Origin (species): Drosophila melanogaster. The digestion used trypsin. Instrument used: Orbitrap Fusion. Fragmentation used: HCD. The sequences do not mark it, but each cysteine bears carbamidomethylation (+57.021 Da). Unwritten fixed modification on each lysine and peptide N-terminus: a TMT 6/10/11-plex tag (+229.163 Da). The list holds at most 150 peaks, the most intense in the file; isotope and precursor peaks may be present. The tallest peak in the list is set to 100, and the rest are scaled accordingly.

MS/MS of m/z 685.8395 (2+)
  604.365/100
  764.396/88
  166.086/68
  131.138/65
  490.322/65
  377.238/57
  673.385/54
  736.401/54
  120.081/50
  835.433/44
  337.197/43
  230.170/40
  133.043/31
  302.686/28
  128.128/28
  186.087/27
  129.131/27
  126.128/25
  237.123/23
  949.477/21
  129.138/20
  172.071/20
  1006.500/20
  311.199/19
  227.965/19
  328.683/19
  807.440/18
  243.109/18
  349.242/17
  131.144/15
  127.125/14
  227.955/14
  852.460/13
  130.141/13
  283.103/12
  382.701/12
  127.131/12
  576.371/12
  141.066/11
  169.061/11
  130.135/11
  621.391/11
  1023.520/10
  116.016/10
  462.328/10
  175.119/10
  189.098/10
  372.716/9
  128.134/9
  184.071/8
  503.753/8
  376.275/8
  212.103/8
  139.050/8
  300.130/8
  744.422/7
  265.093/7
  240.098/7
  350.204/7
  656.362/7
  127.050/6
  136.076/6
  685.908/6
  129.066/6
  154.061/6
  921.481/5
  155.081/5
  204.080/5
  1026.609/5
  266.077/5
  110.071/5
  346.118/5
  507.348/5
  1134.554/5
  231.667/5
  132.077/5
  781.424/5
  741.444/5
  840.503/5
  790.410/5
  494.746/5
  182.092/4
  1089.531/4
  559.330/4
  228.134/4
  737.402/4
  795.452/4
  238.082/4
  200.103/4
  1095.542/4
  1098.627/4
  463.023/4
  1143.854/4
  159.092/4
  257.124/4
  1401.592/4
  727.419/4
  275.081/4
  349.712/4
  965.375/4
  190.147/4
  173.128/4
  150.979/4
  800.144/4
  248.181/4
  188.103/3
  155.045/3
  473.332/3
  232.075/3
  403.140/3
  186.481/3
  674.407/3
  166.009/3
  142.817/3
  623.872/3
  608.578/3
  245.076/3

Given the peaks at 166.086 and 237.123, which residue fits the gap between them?
The difference is 71.037, which corresponds to alanine (A), residue mass 71.037.

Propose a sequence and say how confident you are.
FLNCANGQAF
Match confidence: 99%

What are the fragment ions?
166.086 = y1, 237.123 = y2, 377.238 = b1, 490.322 = b2, 604.365 = b3, 764.396 = b4, 835.433 = b5, 949.477 = b6, 1006.500 = b7, 1134.554 = b8, 349.242 = a1, 462.328 = a2, 576.371 = a3, 736.401 = a4, 807.440 = a5, 921.481 = a6, 172.071 = NG internal, 186.087 = AN internal, 200.103 = QA internal, 204.080 = CA-CO internal, 228.134 = LN internal, 232.075 = CA internal, 243.109 = ANG internal, 257.124 = GQA internal, 275.081 = NC internal, 300.130 = NGQ internal, 346.118 = NCA internal, 403.140 = CANG internal, 120.081 = imm. F, 133.043 = imm. C(cam), 230.170 = tag ion, 126.128 = tag reporter, 127.125 = tag reporter, 127.131 = tag reporter, 128.128 = tag reporter, 128.134 = tag reporter, 129.131 = tag reporter, 129.138 = tag reporter, 130.135 = tag reporter, 130.141 = tag reporter, 131.138 = tag reporter, 131.144 = tag reporter, 737.402 = a4 13C

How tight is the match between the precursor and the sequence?
The deviation from the calculated m/z of 685.8399 is -0.5 ppm.